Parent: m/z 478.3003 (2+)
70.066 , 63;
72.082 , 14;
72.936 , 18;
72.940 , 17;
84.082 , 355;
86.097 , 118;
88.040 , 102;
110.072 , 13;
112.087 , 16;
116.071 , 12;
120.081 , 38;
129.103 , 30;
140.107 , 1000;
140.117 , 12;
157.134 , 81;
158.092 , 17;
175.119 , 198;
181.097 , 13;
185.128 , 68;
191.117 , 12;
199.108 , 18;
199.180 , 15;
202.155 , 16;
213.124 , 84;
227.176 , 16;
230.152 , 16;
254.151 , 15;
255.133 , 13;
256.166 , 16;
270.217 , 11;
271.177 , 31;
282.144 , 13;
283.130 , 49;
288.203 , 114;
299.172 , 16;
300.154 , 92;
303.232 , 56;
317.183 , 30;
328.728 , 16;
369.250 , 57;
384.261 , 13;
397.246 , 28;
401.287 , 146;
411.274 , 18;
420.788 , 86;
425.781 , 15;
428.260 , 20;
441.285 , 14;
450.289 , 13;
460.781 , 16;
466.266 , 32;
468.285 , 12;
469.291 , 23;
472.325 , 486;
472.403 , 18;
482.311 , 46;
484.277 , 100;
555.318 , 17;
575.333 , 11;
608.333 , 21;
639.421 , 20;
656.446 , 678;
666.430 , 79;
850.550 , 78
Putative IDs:
1. DK(prop)LAAILR | 90%
Modifications: propionylation on K2 | Molecular formula: C43H78N12O12 | Calculated mass: 954.5862 Da | Precursor mass error: -0.2 ppm | Backbone bonds with an ion: 6 of 7 | Protein: Stabilin-1 (STAB1, Q9NY15) | Location: 1789-1796 | Species: Homo sapiens | Stretches of unproven order: L3-A4
Interpreted peaks: 656.446 -> y6; 472.325 -> y4; 175.119 -> y1; 401.287 -> y3; 86.097 -> L/I immonium; 288.203 -> y2; 88.040 -> a1; 484.277 -> b4; 300.154 -> b2; 420.788 -> y7++; 157.134 -> int. LA-CO; 185.128 -> int. LA; 369.250 -> int. K(prop)LA; 283.130 -> b2-NH3; 466.266 -> b4-H2O; 271.177 -> y2-NH3; 469.291 -> parent-H2O++; 639.421 -> y6-NH3; 158.092 -> y1-NH3; 555.318 -> b5; 112.087 -> R-NH3 immonium; 256.166 -> int. LAA; 328.728 -> y6++; 227.176 -> int. IL; 199.180 -> int. IL-CO; 282.144 -> b2-H2O; 384.261 -> y3-NH3

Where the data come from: The sample under study is from Homo sapiens. The sample: strain: U2OS; material: cells (histone gel bands from total extract). enzyme=trypsin. Instrument and fragmentation method: Q Exactive HF, HCD.